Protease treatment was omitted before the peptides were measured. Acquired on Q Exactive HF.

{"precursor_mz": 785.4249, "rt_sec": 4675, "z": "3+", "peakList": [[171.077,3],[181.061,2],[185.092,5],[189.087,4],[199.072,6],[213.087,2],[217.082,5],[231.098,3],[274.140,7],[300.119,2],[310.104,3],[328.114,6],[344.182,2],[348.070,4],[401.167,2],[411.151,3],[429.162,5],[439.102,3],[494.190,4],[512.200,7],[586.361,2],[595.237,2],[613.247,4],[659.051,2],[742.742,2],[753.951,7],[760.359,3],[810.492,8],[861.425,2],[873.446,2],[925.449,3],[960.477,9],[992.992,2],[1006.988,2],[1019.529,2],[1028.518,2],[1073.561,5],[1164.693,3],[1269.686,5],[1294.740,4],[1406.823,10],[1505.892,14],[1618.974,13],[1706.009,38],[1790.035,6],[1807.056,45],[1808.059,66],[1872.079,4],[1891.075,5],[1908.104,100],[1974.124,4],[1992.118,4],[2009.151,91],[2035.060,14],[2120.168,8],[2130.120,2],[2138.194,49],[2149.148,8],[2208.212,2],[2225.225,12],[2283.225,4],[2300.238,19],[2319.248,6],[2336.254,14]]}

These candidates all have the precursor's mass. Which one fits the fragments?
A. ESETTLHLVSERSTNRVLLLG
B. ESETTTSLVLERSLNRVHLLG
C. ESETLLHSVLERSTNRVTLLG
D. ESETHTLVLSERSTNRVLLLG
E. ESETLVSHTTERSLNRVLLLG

B: ESETTTSLVLERSLNRVHLLG. Counting the matched b and y ions gives 6 for A, 11 for B, 5 for C, 5 for D and 5 for E.

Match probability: 99%
Fragment assignments: a(2) at 189.087 | b(2)-H2O at 199.072 | ET-H2O internal at 213.087 | b(2) at 217.082 | ET internal at 231.098 | b(3)-H2O at 328.114 | b(4)-H2O at 429.162 | y(10) at 1164.693 | y(12) at 1406.823 | y(13) at 1505.892 | y(14) at 1618.974 | y(15) at 1706.009 | y(16)-NH3 at 1790.035 | y(16) at 1807.056 | y(16) iso1 at 1808.059 | y(17)-NH3 at 1891.075 | y(17) at 1908.104 | y(18)-NH3 at 1992.118 | y(18) at 2009.151 | b(18)-H2O at 2035.060 | y(19)-H2O at 2120.168 | y(19) at 2138.194 | y(20)-NH3 at 2208.212 | y(20) at 2225.225